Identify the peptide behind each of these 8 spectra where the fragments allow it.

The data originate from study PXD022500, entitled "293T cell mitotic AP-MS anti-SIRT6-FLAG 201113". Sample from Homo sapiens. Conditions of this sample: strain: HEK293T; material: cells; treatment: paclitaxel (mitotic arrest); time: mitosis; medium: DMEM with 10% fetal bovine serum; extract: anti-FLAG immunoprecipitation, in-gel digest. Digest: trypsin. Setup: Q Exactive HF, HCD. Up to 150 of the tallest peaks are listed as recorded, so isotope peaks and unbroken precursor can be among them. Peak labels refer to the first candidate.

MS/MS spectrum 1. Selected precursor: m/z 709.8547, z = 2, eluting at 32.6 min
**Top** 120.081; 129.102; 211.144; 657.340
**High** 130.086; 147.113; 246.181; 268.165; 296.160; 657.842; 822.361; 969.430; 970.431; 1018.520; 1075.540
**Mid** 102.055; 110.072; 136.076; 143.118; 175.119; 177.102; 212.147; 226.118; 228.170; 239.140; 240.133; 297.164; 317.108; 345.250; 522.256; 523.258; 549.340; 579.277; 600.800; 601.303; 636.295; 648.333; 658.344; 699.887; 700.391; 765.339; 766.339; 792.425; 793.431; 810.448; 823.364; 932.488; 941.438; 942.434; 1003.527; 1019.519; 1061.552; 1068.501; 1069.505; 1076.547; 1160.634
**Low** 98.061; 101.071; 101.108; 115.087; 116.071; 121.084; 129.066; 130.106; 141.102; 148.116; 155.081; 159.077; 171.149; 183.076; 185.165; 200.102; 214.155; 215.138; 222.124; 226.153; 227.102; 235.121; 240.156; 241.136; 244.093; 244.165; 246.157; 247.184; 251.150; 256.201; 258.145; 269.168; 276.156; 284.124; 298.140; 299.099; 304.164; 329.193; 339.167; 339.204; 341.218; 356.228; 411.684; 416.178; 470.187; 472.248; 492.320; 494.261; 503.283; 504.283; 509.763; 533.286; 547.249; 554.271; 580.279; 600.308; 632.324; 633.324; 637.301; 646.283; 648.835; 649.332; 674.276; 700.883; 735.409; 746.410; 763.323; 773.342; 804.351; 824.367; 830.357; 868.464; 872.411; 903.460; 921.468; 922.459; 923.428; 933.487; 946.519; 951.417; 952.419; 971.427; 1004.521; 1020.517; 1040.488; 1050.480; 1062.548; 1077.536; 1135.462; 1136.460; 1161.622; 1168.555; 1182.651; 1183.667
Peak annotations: none
Call: none found
Observed mass: 1417.695 Da

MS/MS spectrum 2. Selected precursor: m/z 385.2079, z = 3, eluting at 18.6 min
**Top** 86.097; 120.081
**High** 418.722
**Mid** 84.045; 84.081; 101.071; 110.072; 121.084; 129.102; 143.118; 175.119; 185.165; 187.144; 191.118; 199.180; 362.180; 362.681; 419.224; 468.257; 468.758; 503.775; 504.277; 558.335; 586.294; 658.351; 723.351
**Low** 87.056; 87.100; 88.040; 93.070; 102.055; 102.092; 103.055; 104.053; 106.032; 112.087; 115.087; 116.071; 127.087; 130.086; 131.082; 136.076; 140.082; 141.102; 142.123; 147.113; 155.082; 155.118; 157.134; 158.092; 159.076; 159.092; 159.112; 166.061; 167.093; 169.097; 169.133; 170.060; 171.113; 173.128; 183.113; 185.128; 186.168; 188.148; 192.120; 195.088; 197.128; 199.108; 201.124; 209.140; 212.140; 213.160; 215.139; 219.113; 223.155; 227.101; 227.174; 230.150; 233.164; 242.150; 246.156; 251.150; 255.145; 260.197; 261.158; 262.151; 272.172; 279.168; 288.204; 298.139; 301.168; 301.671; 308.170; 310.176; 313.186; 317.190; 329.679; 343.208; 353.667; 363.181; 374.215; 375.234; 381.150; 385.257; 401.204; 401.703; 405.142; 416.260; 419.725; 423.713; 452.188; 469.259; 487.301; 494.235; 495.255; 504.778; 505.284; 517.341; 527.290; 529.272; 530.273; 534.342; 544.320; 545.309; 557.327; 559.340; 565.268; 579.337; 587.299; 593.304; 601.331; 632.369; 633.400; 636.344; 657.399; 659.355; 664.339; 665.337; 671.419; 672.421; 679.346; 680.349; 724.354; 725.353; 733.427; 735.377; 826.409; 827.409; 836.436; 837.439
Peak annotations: 175.119 y1+ +R | 272.172 y2+ +P | 343.208 y3+ +A | 529.272 y4+ +E[+57.0215] | 586.294 y5+ +G | 723.351 y6+ +H | 362.180 y6++ | 836.436 y7+ +L | 418.722 y7++ | 468.257 y8++ +V | 503.775 y9++ +A | 219.113 b2+ +FA | 158.092 y1-NH3+ | 255.145 y2-NH3+ | 353.667 y6-NH3++ | 191.118 a2+ | 141.102 internal AP-CO | 143.118 internal AV-CO | 167.093 internal HG-CO | 169.097 internal AP | 171.113 internal AV | 185.165 internal VL-CO | 195.088 internal HG | 213.160 internal VL | 223.155 internal LH-CO | 251.150 internal LH | 308.170 internal LHG | 381.150 internal HGE[+57.0215] | 452.188 internal HGE[+57.0215]A | 494.235 internal LHGE[+57.0215] | 86.097 Imm-L/I | 110.072 Imm-H | 112.087 Imm-R-NH3 | 120.081 Imm-F | 87.100 Imm-L/I M+1 | 121.084 Imm-F M+1 | 186.168 internal VL-CO M+1 | 192.120 a2+ M+1 | 362.681 y6++ M+1 | 363.181 y6++ M+2 | 419.224 y7++ M+1 | 419.725 y7++ M+2 | 468.758 y8++ M+1 | 469.259 y8++ M+2 | 504.277 y9++ M+1 | 504.778 y9++ M+2 | 505.284 y9++ M+3 | 530.273 y4+ M+1 | 587.299 y5+ M+1 | 724.354 y6+ M+1 | 725.353 y6+ M+2 | 837.439 y7+ M+1
Call: FAVLHGE[+57.0215]APR
Estimated probability: 70%
Observed mass: 1152.602 Da

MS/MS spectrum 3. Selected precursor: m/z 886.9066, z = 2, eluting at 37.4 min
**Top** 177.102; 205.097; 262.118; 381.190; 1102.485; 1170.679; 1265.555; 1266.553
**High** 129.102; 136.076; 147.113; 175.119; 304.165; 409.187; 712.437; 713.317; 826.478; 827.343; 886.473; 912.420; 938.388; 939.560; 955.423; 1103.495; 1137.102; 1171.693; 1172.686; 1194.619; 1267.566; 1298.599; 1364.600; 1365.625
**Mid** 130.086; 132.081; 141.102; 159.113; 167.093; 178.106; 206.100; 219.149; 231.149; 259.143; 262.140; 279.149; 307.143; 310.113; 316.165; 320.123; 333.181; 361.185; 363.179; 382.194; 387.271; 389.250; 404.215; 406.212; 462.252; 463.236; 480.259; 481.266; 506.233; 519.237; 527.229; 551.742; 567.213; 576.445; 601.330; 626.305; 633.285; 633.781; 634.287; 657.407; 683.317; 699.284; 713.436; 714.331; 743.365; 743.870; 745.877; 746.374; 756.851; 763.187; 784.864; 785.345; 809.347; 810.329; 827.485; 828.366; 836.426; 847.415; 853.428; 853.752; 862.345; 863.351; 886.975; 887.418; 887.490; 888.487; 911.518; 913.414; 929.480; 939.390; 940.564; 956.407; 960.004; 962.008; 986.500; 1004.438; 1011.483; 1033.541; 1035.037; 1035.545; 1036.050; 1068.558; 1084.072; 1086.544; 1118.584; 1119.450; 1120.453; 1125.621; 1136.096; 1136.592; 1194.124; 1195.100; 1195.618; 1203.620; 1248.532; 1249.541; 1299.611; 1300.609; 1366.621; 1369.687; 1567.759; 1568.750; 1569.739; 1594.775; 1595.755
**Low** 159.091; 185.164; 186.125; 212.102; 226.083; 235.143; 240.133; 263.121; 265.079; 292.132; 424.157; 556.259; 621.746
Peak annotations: 147.113 y1+ +K | 262.140 y2+ +D | 333.181 y3+ +A | 404.215 y4+ +A | 519.237 y5+ +D | 713.317 y6+ +H[+57.0215] | 955.423 y8+ +QN | 1102.485 y9+ +F | 551.742 y9++ | 1265.555 y10+ +Y | 633.285 y10++ | 1364.600 y11+ +V | 784.864 y13++ +GF | 205.097 b2+ +GF | 262.118 b3+ +G | 409.187 b4+ +F | 129.102 y1-H2O+ | 130.086 y1-NH3+ | 809.347 y7-H2O+ | 810.329 y7-NH3+ | 938.388 y8-NH3+ | 1248.532 y10-NH3+ | 177.102 a2+ | 381.190 a4+ | 304.165 internal GFV | 424.157 internal NH[+57.0215]D | 136.076 Imm-Y | 178.106 a2+ M+1 | 206.100 b2+ M+1 | 263.121 b3+ M+1 | 382.194 a4+ M+1 | 633.781 y10++ M+1 | 939.390 y8-NH3+ M+1 | 1103.495 y9+ M+1 | 1249.541 y10-NH3+ M+1 | 1266.553 y10+ M+1 | 1267.566 y10+ M+2
Call: GFGFVYFQNH[+57.0215]DAADK
Estimated probability: 70%
Observed mass: 1771.799 Da

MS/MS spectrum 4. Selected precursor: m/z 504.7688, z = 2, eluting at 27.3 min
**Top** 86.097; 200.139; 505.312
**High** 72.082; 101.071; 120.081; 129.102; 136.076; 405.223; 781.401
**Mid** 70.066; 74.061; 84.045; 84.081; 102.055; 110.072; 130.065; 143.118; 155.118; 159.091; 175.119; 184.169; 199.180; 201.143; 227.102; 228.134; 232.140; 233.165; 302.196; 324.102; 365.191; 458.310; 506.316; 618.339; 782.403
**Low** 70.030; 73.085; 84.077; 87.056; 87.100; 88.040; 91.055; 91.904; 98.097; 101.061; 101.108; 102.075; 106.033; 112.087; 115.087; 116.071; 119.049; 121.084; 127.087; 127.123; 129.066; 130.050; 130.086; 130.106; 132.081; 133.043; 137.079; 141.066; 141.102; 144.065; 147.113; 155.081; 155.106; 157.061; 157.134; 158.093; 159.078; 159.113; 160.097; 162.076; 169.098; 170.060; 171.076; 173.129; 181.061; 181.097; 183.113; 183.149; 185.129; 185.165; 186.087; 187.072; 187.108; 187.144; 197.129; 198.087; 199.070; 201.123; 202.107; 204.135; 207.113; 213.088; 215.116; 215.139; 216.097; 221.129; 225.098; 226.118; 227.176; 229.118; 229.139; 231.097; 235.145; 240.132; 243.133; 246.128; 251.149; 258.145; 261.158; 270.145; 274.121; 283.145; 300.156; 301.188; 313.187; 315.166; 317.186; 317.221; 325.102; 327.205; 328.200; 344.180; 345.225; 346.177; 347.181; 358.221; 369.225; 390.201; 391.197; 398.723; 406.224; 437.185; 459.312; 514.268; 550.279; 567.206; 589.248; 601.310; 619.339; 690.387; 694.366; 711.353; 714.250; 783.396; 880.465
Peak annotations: 175.119 y1+ +R | 232.140 y2+ +G | 345.225 y3+ +I | 458.310 y4+ +I | 618.339 y5+ +C[+57.0215] | 781.401 y6+ +Y | 880.465 y7+ +V | 129.066 b1+ +[+57.0215]-A | 228.134 b2+ +V | 391.197 b3+ +Y | 158.093 y1-NH3+ | 215.116 y2-NH3+ | 328.200 y3-NH3+ | 601.310 y5-NH3+ | 101.071 a1+ | 200.139 a2+ | 199.180 internal II-CO | 227.176 internal II | 246.128 internal C[+57.0215]I-CO | 274.121 internal C[+57.0215]I | 324.102 internal YC[+57.0215] | 437.185 internal YC[+57.0215]I | 72.082 Imm-V | 86.097 Imm-L/I | 112.087 Imm-R-NH3 | 133.043 Imm-C(cam) | 136.076 Imm-Y | 73.085 Imm-V M+1 | 87.100 Imm-L/I M+1 | 102.075 a1+ M+1 | 137.079 Imm-Y M+1 | 201.143 a2+ M+1 | 229.139 b2+ M+1 | 325.102 internal YC[+57.0215] M+1 | 459.312 y4+ M+1 | 619.339 y5+ M+1 | 782.403 y6+ M+1
Call: [+57.0215]-AVYC[+57.0215]IIGR
Estimated probability: 85%
Monoisotopic mass: 1007.5222 Da | Mass error: +0.8 ppm | Observed mass: 1007.523 Da | Order taken from the database: none

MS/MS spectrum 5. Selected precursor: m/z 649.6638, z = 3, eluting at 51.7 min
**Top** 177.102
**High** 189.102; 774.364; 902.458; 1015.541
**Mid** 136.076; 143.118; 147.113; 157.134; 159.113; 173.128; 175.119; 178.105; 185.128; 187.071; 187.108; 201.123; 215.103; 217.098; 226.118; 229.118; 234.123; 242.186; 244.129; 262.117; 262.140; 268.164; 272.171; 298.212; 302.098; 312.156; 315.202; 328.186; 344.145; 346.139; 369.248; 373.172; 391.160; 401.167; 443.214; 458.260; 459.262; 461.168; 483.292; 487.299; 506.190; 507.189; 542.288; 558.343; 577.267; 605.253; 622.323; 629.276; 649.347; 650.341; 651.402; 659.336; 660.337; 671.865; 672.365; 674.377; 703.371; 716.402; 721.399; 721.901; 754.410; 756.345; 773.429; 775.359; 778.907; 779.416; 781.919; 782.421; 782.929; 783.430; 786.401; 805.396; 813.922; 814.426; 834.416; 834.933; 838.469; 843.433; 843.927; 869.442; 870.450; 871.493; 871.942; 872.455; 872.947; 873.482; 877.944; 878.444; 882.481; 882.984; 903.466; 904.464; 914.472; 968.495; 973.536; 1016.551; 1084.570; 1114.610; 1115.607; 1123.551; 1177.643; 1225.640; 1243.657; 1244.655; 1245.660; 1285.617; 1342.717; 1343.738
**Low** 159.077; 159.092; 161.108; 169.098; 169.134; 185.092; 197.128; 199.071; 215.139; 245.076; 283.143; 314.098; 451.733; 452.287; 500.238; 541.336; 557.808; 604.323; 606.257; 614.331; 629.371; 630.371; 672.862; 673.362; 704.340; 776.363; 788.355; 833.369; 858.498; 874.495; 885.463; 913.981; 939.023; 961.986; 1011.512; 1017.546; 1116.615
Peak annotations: 147.113 y1+ +K | 262.140 y2+ +D | 458.260 y4+ +PV | 659.336 y6+ +SN | 774.364 y7+ +D | 902.458 y8+ +K | 451.733 y8++ | 1015.541 y9+ +I | 1114.610 y10+ +V | 557.808 y10++ | 1243.657 y11+ +E | 622.323 y11++ | 1342.717 y12+ +V | 671.865 y12++ | 721.399 y13++ +V | 778.907 y14++ +D | 871.942 y16++ +GE | 262.117 b2+ +[+57.0215]-FG | 391.160 b3+ +E | 506.190 b4+ +D | 605.253 b5+ +V | 833.369 b7+ +VE | 843.433 b15++ | 244.129 y2-H2O+ | 756.345 y7-H2O+ | 443.214 y8-NH3++ | 1225.640 y11-H2O+ | 834.933 y15-NH3++ | 834.416 b15-H2O++ | 177.102 a1+ | 234.123 a2+ | 159.077 internal GE-CO | 169.134 internal PV-CO | 187.071 internal GE | 187.108 internal DV-CO | 197.128 internal PV | 201.123 internal VE-CO | 215.103 internal DV | 229.118 internal VE | 242.186 internal IK | 245.076 internal ED | 302.098 internal GED | 312.156 internal PVD | 328.186 internal VVE | 344.145 internal EDV | 401.167 internal GEDV | 178.105 a1+ M+1 | 459.262 y4+ M+1 | 507.189 b4+ M+1 | 606.257 b5+ M+1 | 660.337 y6+ M+1 | 672.365 y12++ M+1 | 672.862 y12++ M+2 | 673.362 y12++ M+3 | 843.927 b15++ M+1 | 903.466 y8+ M+1 | 904.464 y8+ M+2 | 1016.551 y9+ M+1 | 1017.546 y9+ M+2 | 1115.607 y10+ M+1 | 1116.615 y10+ M+2 | 1244.655 y11+ M+1 | 1245.660 y11+ M+2
Call: [+57.0215]-FGEDVVEVIKDSNPVDK
Estimated probability: 85%
Monoisotopic mass: 1945.9633 Da | Mass error: +3.2 ppm | Observed mass: 1945.970 Da | Order taken from the database: S12-N13, P14-V15

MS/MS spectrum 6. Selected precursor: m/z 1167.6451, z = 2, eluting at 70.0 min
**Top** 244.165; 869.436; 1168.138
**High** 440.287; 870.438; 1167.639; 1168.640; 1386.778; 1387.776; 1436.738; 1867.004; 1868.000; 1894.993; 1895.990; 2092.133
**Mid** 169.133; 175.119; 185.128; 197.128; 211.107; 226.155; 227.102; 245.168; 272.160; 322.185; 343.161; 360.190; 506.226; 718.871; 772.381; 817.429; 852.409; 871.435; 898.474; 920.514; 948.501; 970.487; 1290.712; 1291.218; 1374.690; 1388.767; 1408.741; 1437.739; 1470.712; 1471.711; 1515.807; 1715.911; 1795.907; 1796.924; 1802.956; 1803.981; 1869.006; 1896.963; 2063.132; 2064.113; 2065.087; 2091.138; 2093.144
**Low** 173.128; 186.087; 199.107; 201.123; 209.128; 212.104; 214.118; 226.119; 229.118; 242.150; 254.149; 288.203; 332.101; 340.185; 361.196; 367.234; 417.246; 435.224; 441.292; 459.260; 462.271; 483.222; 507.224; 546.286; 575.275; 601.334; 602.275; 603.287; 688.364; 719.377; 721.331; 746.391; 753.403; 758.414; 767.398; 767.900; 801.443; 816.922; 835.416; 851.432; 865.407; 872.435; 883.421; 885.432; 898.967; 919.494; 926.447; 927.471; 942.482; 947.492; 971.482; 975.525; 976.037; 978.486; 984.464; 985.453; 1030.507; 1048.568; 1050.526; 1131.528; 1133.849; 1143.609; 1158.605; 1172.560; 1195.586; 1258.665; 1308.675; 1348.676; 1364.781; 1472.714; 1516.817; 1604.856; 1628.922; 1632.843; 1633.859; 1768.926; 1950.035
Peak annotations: 244.165 y2+ +PK | 440.287 y4+ +PV | 1364.781 y12+ | 1515.807 y13+ +E[+21.9819] | 758.414 y13++ | 1628.922 y14+ +L | 1715.911 y15+ +S | 1802.956 y16+ +S | 1950.035 y17+ +F | 975.525 y17++ | 2063.132 y18+ +L | 185.128 b2+ +LA | 272.160 b3+ +S | 970.487 b9+ | 1195.586 b11+ +PQ | 1308.675 b12+ +I | 1436.738 b13+ +Q | 1632.843 b15+ +PV | 1795.907 b16+ +Y | 1894.993 b17+ +V | 2091.138 b19+ +PV | 226.155 y2-H2O+ | 254.149 b3-H2O+ | 367.234 b4-H2O+ | 601.334 b6-H2O+ | 688.364 b7-H2O+ | 801.443 b8-H2O+ | 1408.741 a13+ | 1604.856 a15+ | 1867.004 a17+ | 1167.639 precursor++ | 360.190 internal PVY | 435.224 internal SLFS | 459.260 internal PVYV | 245.168 y2+ M+1 | 361.196 internal PVY M+1 | 441.292 y4+ M+1 | 971.482 b9+ M+1 | 1168.138 precursor++ M+1 | 1168.640 precursor++ M+2 | 1437.739 b13+ M+1 | 1516.817 y13+ M+1 | 1633.859 b15+ M+1 | 1796.924 b16+ M+1 | 1868.000 a17+ M+1 | 1869.006 a17+ M+2 | 1895.990 b17+ M+1 | 2092.133 b19+ M+1 | 2093.144 b19+ M+2
Call: LASLFSSLEPQIQPVYVPVPK and a sodium ion in place of a proton (+21.982 Da), position not fixed by the fragments
Estimated probability: 90%
Observed mass: 2333.276 Da

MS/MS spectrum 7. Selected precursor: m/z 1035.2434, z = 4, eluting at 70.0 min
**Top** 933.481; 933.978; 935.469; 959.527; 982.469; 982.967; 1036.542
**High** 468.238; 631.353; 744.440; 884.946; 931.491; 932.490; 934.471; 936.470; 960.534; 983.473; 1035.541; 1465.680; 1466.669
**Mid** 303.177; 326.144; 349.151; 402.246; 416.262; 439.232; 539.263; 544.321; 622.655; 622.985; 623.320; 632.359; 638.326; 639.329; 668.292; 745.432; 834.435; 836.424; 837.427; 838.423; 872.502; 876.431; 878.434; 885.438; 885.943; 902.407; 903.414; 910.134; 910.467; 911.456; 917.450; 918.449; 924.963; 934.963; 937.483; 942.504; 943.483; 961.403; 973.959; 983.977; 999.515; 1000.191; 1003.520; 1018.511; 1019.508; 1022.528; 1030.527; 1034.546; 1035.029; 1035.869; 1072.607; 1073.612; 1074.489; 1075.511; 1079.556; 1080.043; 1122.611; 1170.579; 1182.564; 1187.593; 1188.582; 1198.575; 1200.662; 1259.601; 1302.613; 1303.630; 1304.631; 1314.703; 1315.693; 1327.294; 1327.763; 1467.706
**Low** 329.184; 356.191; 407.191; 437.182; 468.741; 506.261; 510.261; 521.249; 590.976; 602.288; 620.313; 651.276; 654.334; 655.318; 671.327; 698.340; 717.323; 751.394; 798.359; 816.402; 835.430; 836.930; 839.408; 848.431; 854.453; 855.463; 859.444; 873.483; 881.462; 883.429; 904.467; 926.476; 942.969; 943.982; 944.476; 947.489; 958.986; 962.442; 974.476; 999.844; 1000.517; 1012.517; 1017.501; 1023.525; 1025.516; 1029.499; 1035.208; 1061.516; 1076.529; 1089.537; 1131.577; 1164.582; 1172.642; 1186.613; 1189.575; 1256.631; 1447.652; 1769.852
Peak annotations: 402.246 y3+ +LNR | 654.334 y5+ +HD | 935.469 y8+ +PPS | 468.238 y8++ | 1769.852 y15+ | 982.469 y17++ +PP | 655.318 y17+++ | 1061.516 y19++ +SA | 539.263 b6+ | 638.326 b7+ +V | 798.359 b8+ +C[+57.0215] | 1074.489 b10+ +YL | 1187.593 b11+ +L | 1302.613 b12+ +D | 1465.680 b13+ +Y | 917.450 y8-H2O+ | 1018.511 y9-H3PO4+ | 1131.577 y10-H3PO4+ | 836.424 y15-H3PO4++ | 884.946 y16-H3PO4++ | 933.481 y17-H3PO4++ | 973.959 y17-NH3++ | 1012.517 y19-H3PO4++ | 1467.706 y26-NH3++ | 521.249 b6-H2O+ | 620.313 b7-H2O+ | 1447.652 b13-H2O+ | 326.144 internal HTS | 329.184 internal VTQ | 407.191 internal PPPD | 437.182 internal PSHD | 439.232 internal PNNL | 506.261 internal PPPDV | 468.741 y8++ M+1 | 639.329 b7+ M+1 | 836.930 y15-H3PO4++ M+1 | 837.427 y15-H3PO4++ M+2 | 918.449 y8-H2O+ M+1 | 933.978 y17-H3PO4++ M+1 | 936.470 y8+ M+1 | 982.967 y17++ M+1 | 983.473 y17++ M+2 | 983.977 y17++ M+3 | 1019.508 y9-H3PO4+ M+1
Call: GGHTSVVC[+57.0215]YLLDYPNNLLSAPPPDVTQLT[+79.9663]PPSHDLNR
Estimated probability: 90%
Monoisotopic mass: 4136.9667 Da | Mass error: -5.4 ppm | Observed mass: 4136.944 Da | Order taken from the database: G1-V6, Y9-L10, P14-L18, S19-A20, P23-T29, P30-S32, H33-D34, L35-R37

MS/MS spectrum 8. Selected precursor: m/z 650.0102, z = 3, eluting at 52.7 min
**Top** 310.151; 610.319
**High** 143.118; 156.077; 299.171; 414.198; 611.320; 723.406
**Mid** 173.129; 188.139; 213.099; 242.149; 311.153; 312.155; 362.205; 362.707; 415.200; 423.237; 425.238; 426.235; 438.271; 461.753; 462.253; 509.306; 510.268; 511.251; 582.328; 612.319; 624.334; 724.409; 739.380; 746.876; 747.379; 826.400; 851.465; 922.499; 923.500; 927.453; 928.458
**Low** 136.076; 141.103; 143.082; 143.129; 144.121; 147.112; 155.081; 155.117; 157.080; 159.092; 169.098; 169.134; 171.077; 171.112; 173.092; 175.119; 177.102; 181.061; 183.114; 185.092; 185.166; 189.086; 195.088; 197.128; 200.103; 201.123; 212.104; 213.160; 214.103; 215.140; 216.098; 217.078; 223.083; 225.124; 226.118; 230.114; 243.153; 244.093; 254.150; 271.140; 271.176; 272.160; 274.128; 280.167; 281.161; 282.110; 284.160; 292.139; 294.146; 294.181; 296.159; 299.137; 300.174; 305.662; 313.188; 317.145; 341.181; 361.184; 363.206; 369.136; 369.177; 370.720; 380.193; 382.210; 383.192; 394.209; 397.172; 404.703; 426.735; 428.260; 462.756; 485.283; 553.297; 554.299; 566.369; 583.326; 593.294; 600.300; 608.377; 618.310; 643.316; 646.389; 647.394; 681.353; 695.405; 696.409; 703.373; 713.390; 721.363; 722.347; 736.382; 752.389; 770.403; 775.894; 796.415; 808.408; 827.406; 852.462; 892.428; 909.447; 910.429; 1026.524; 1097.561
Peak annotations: 156.077 y1+ +H | 213.099 y2+ +G | 310.151 y3+ +P | 423.237 y4+ +L | 510.268 y5+ +S | 739.380 y7+ +QT | 826.400 y8+ +S | 927.453 y9+ +T | 1026.524 y10+ +V | 1097.561 y11+ +A | 171.112 b1+ +[+57.0215]-I | 299.171 b2+ +Q | 414.198 b3+ +D | 511.251 b4+ +P | 610.319 b5+ +V | 723.406 b6+ +L | 851.465 b7+ +Q | 922.499 b8+ +A | 195.088 y2-H2O+ | 292.139 y3-H2O+ | 721.363 y7-H2O+ | 722.347 y7-NH3+ | 361.184 y7-H2O++ | 404.703 y8-H2O++ | 909.447 y9-H2O+ | 910.429 y9-NH3+ | 281.161 b2-H2O+ | 397.172 b3-NH3+ | 593.294 b5-NH3+ | 143.118 a1+ | 271.176 a2+ | 582.328 a5+ | 695.405 a6+ | 155.081 internal PG | 169.134 internal PV-CO | 171.077 internal TS-H2O | 173.129 internal VT-CO | 183.114 internal VT-H2O | 185.166 internal VL-CO | 189.086 internal TS | 197.128 internal PV | 200.103 internal QA | 201.123 internal VT | 212.104 internal QT-H2O | 213.160 internal VL | 216.098 internal SQ | 230.114 internal QT | 242.149 internal LQ | 244.093 internal QD | 254.150 internal AVT-H2O | 272.160 internal AVT | 299.137 internal TSQ-H2O | 312.155 internal DPV | 313.188 internal LQA | 317.145 internal TSQ | 425.238 internal DPVL | 438.271 internal PVLQ | 509.306 internal PVLQA | 608.377 internal PVLQAV | 144.121 a1+ M+1 | 157.080 y1+ M+1 | 214.103 y2+ M+1 | 243.153 internal LQ M+1 | 300.174 b2+ M+1 | 311.153 y3+ M+1 | 415.200 b3+ M+1 | 611.320 b5+ M+1 | 612.319 b5+ M+2 | 696.409 a6+ M+1 | 724.409 b6+ M+1 | 827.406 y8+ M+1 | 852.462 b7+ M+1 | 923.500 b8+ M+1 | 928.458 y9+ M+1
Call: [+57.0215]-IQDPVLQAVTSQTSLPGH
Estimated probability: 85%
Lower-ranked matches: IQD[+57.0215]PVLQAVTSQTSLPGH - 5%
The site of the modification is ambiguous.
Monoisotopic mass: 1947.0062 Da | Mass error: +1.3 ppm | Observed mass: 1947.009 Da | Order taken from the database: Q12-T13